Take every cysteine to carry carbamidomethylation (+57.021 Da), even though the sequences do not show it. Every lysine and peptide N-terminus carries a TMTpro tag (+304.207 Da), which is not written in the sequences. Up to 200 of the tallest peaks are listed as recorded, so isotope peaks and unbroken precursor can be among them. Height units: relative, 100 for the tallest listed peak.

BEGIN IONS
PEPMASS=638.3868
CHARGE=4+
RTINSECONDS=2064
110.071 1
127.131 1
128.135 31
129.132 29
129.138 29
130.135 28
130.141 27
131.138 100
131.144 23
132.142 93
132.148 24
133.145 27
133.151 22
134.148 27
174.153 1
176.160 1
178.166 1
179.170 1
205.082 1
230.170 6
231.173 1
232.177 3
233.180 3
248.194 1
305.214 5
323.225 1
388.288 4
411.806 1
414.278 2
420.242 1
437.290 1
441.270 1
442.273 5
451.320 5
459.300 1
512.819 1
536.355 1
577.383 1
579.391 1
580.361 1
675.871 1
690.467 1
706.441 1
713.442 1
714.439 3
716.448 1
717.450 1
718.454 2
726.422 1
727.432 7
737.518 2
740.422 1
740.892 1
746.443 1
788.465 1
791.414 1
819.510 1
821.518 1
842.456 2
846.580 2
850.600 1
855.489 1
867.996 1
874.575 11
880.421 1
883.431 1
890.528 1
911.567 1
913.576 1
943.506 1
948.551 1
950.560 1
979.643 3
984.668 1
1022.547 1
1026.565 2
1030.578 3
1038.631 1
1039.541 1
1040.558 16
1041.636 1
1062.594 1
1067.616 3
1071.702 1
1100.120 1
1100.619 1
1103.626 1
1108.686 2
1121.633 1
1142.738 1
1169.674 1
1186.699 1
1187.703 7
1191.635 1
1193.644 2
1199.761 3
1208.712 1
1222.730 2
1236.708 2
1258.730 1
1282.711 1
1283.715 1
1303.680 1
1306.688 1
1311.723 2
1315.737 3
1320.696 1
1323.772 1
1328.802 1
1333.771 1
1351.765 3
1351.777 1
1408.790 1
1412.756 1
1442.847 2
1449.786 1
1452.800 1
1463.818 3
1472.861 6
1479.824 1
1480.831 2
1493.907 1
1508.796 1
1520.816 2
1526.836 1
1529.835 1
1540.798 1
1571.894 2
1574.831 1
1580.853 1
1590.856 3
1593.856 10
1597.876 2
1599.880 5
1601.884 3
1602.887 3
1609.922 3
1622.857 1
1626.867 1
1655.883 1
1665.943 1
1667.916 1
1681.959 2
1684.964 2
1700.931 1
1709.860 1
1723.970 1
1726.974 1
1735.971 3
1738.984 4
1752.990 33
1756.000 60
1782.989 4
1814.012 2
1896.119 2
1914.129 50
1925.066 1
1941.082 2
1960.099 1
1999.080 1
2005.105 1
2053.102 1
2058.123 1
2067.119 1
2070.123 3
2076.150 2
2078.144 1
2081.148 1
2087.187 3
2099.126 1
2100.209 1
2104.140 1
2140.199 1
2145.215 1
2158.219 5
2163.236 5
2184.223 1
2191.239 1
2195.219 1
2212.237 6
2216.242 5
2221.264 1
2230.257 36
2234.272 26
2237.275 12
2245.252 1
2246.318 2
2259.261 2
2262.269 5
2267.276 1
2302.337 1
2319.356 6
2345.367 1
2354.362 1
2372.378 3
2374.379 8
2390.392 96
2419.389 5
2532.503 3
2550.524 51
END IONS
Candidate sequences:
1. KLEENEGASTKK | 90%
Modifications: only the fixed ones | Cleavages seen: 11 of 11 | Source protein: SUMO-activating enzyme subunit 2 (Uba2, B1WC32) | Taxon: Rattus norvegicus
Peak annotations: 451.320 y1, 984.668 y3, 1071.702 y4, 536.355 y4 2+, 1142.738 y5, 1199.761 y6, 1328.802 y7, 1442.847 y8, 1571.894 y9, 1700.931 y10, 1814.012 y11, 737.518 b1, 850.600 b2, 979.643 b3, 1108.686 b4, 1222.730 b5, 1351.765 b6, 1408.790 b7, 1479.824 b8, 740.422 b8 2+, 1667.916 b10, 2100.209 b11, 842.456 y10-NH3 2+, 1333.771 b6-H2O, 1323.772 a6, 2550.524 prec, 305.214 intact tag, 127.131 reporter, 128.135 reporter, 129.132 reporter, 129.138 reporter, 130.135 reporter, 130.141 reporter, 131.138 reporter, 131.144 reporter, 132.142 reporter, 132.148 reporter, 133.145 reporter, 133.151 reporter, 134.148 reporter

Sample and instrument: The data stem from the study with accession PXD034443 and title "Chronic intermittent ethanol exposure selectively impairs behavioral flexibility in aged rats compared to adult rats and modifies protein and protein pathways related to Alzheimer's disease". This sample is of Rattus norvegicus origin. Conditions of this sample: material: hippocampus; time: aged (70 weeks old at start); tmt mix: ethanol gavage and water gavage rats; fraction: 8. The enzyme used for digestion was trypsin. Acquired on Q Exactive HF.